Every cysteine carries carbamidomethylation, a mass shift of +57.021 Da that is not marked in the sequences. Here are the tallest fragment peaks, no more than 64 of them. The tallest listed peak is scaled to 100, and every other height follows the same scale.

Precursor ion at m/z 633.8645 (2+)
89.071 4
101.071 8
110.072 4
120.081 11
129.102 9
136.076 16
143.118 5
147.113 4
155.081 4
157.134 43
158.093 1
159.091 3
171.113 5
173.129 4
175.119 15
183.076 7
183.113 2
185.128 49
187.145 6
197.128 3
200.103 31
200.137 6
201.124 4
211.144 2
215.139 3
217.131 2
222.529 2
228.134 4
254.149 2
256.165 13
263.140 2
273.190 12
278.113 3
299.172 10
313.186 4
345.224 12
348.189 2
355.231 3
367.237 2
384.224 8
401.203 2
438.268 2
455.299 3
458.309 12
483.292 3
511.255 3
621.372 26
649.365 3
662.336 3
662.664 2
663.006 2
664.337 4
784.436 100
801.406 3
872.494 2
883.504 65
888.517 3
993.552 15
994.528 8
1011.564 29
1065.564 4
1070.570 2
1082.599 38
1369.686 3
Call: ALAQVYYLAVR
Estimated confidence: very strong
Modifications: none
Precursor error: +1.0 ppm
Intensity explained: 79%
Bonds covered: 8 of 10
From protein: Secretory phospholipase A2 (SMACR_09519, A0A8S8ZV95)
Position in protein: 131-141
Organism: Sordaria macrospora
Measured neutral mass: 1265.714 Da
Residues whose order the peaks leave open: A1-L2, A9-V10
Labelled peaks: y1 175.119; y3 345.224; y4 458.309; y5 621.372; y6 784.436; y7 883.504; y8 1011.564; y9 1082.599; b2 185.128; b3 256.165; b4 384.224; b5 483.292; y1-NH3 158.093; y8-NH3 994.528; y9-NH3 1065.564; a2 157.134; a5 455.299; AV-CO internal 143.118; AV internal 171.113; AQ internal 200.103; QV-CO internal 200.137; QV internal 228.134; VY internal 263.140; AQV internal 299.172; LAQ internal 313.186; YLA internal 348.189; YYLA internal 511.255; immonium Q 101.071; immonium Y 136.076

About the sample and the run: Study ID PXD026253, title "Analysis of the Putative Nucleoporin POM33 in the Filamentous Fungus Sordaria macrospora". The material is from Sordaria macrospora. Recorded for this sample: material: mycelium; medium: biomalt maize medium (BMM), liquid; time: 3 days growth; extract: anti-TagRFP-T pulldown, in-gel tryptic digest. Enzyme used for proteolysis: trypsin. Acquired on Q Exactive HF. The software merged each recognised isotope cluster into one peak at charge 1.